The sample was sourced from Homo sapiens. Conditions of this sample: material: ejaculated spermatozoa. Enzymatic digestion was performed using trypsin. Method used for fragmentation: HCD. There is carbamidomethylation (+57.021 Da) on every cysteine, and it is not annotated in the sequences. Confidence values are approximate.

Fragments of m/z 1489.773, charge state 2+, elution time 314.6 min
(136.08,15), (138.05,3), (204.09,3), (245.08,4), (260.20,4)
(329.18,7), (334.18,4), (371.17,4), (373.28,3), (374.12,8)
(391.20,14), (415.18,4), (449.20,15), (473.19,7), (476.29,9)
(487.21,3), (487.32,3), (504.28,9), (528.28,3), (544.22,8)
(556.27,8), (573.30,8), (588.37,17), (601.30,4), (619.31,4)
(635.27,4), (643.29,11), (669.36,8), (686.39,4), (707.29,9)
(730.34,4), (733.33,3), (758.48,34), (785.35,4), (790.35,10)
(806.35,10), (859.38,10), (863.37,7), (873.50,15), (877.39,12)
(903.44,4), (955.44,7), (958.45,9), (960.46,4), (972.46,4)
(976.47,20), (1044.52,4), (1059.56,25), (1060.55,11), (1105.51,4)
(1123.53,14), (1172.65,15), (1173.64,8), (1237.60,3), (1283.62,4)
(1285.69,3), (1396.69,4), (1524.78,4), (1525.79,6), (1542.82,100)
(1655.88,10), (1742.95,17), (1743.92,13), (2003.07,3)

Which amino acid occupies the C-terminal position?
It is lysine (K).

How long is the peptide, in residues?
A total of 27 residues.

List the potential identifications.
{"GLYGIDEEVFLSIPCILGEN[Deamidated]GITNLIK": "99%"}

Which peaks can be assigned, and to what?
m/z 1542.82: y14
m/z 758.48: y7
m/z 1059.56: y10
m/z 976.47: b9
m/z 588.37: y5
m/z 1742.95: y16
m/z 136.08: immonium Y
m/z 1172.65: y11
m/z 873.50: y8
m/z 449.20: internal YGID
m/z 391.20: b4
m/z 1123.53: b10
m/z 877.39: b8
m/z 859.38: b8-18
m/z 476.29: a5
m/z 958.45: b9-18
m/z 504.28: b5
m/z 374.12: internal DEE
m/z 329.18: internal ITN
m/z 473.19: internal DEEV
m/z 1525.79: y14-17
m/z 334.18: b3
m/z 619.31: b6
m/z 601.30: b6-18
m/z 260.20: y2
m/z 371.17: internal IPC
m/z 730.34: b7-18
m/z 1105.51: b10-18
m/z 415.18: internal GIDE
m/z 245.08: internal DE
m/z 487.32: y4
m/z 373.28: y3
m/z 2003.07: y18